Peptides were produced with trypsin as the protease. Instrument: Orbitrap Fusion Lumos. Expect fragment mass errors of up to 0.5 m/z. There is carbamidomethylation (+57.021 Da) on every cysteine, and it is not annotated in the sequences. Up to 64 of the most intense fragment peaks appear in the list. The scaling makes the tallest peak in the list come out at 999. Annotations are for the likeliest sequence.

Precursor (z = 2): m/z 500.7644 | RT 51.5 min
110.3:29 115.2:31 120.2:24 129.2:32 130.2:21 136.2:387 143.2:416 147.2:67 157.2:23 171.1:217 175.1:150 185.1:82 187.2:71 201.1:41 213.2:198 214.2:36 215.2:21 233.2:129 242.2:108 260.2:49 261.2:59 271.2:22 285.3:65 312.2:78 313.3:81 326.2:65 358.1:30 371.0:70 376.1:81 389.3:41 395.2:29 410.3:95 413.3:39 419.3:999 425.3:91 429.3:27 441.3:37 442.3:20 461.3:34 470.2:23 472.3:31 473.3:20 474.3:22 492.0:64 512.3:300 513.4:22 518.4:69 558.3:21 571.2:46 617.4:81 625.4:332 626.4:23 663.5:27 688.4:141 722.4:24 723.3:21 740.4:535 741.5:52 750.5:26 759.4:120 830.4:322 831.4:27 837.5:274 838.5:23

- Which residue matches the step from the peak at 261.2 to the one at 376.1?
  For a gap of 114.9, the match is aspartate (D), with residue mass 115.0.

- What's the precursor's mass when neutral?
  999.514 Da, calculated as (m/z − 1.00728) × 2.

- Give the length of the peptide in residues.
  Length: 8 residues.

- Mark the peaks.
  175.1: y1 +R | 312.2: y2 +H | 425.3: y3 +L | 512.3: y4 +S | 625.4: y5 +L | 313.3: y5^2 | 740.4: y6 +D | 837.5: y7 +P | 419.3: y7^2 | 261.2: b2 +YP | 376.1: b3 +D | 157.2: y1-H2O | 722.4: y6-H2O | 410.3: y7-H2O^2 | 358.1: b3-H2O | 558.3: b5-H2O | 233.2: a2 | 513.4: y4 M+1 | 626.4: y5 M+1 | 741.5: y6 M+1 | 838.5: y7 M+1

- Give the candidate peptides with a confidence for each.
  YPDLSLHR
Conf.: 0.99

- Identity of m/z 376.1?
  Assignment for m/z 376.1: b3, i.e. the first 3 residues (YPD), charge 1+.

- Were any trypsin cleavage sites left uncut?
  Missed sites: 0.

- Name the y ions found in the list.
  y1, y2, y3, y4, y5, y6 and y7.